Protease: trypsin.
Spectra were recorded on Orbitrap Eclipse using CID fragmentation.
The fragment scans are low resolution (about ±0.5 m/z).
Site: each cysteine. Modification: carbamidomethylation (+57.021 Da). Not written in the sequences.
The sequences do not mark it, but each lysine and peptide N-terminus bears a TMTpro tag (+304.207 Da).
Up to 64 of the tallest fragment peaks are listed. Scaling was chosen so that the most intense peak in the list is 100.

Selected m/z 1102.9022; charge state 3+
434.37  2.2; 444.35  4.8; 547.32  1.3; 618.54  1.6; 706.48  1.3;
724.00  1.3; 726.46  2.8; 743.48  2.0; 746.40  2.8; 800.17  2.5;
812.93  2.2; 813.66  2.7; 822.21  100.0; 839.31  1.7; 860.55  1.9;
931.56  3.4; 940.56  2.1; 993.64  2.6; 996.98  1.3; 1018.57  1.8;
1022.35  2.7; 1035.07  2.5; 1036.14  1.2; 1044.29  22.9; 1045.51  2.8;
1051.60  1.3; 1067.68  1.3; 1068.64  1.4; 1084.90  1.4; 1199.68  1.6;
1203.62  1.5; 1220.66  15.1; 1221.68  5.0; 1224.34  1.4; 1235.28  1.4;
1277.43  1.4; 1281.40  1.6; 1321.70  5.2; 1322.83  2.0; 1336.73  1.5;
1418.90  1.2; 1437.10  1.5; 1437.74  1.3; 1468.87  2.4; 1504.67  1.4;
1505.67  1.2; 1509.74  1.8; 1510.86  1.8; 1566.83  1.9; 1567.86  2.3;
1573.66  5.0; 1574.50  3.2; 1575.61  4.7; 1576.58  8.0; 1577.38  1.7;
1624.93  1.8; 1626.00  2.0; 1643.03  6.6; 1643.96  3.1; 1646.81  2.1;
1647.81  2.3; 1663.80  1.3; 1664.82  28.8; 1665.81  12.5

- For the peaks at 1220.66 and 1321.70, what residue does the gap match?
  The two peaks differ by 101.04; this matches threonine (T), residue mass 101.05.

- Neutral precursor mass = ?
  3305.685 Da [(m/z − 1.00728) × 3].

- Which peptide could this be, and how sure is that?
  ELAQNASSDTPMDPVTFIQTLPSDLRR
Match confidence: 99%

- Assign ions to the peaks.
    444.35 y(3)
  743.48 y(6)
  1643.03 y(14)
  822.21 y(14)^2
  993.64 y(17)^2
  1044.29 y(18)^2
  434.37 b(1)
  746.40 b(4)
  931.56 b(6)
  1220.66 b(9)
  1321.70 b(10)
  1664.82 b(13)
  726.46 y(6)-NH3
  940.56 y(8)-NH3
  1626.00 y(14)-NH3
  1035.07 y(18)-H2O^2
  1646.81 b(13)-H2O
  1221.68 b(9) M+1
  1322.83 b(10) M+1
  1643.96 y(14) M+1
  1665.81 b(13) M+1

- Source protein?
  E3 ubiquitin-protein ligase HUWE1 (HUWE1, Q7Z6Z7), residues 3045 to 3071.

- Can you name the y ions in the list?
  y3, y6, y14, y17 and y18.

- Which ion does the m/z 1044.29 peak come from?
  m/z 1044.29 is labelled y(18)^2, which refers to the last 18 residues (TPMDPVTFIQTLPSDLRR), charge 2+.